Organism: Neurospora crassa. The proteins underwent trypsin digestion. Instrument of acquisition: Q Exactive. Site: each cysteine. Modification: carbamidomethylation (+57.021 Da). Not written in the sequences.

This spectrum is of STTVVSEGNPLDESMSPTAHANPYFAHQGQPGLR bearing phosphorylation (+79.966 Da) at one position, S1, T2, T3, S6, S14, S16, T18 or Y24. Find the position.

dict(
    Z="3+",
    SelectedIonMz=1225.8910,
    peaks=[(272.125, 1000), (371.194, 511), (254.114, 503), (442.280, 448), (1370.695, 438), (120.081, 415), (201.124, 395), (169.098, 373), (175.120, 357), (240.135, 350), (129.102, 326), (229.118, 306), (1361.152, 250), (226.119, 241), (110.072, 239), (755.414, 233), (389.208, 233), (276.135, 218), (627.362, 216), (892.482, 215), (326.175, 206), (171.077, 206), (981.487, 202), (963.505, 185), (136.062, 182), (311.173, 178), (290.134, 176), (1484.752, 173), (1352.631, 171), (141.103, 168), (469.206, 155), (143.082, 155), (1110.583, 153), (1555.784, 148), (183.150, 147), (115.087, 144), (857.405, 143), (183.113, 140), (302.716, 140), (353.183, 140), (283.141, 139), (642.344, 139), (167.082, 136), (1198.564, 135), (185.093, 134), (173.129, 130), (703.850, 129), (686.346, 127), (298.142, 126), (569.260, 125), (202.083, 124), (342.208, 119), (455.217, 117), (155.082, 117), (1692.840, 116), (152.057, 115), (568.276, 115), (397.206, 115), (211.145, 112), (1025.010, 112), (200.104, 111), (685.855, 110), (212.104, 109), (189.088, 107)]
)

There is a fit between b3 at 290.134 and b4 at 389.208 and S6, and none between b3 at 290.134 and b4 at 389.208 and T3. b2 at 189.088, b3 at 290.134 and b4 at 389.208: consistent with S6, not with T2. Localization to S6 is in line with b2 at 189.088, b3 at 290.134 and b4 at 389.208; localization to S1 is not. site: S6 | peptide: STTVVS[Phospho]EGNPLDESMSPTAHANPYFAHQGQPGLR.

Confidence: secure, 98%
Annotated peaks:
- 175.120: y1
- 442.280: y4
- 627.362: y6
- 755.414: y7
- 892.482: y8
- 963.505: y9
- 1110.583: y10
- 1370.695: y12
- 685.855: y12++
- 1484.752: y13
- 1555.784: y14
- 1692.840: y15
- 981.487: y18++
- 1025.010: y19++
- 1198.564: y22++
- 1361.152: y25++
- 189.088: b2
- 290.134: b3
- 389.208: b4
- 1352.631: y25-NH3++
- 171.077: b2-H2O
- 272.125: b3-H2O
- 371.194: b4-H2O
- 686.346: b7-H3PO4
- 857.405: b9-H3PO4
- 155.082: internal-PG
- 167.082: internal-SP-H2O
- 173.129: internal-TV-CO
- 183.113: internal-TV-H2O
- 183.150: internal-PL-CO
- 185.093: internal-SP
- 201.124: internal-TV
- 211.145: internal-PL
- 212.104: internal-NP
- 226.119: internal-QP
- 229.118: internal-LD
- 283.141: internal-ANP
- 326.175: internal-PLD
- 455.217: internal-PLDE
- 110.072: immonium H
- 120.081: immonium F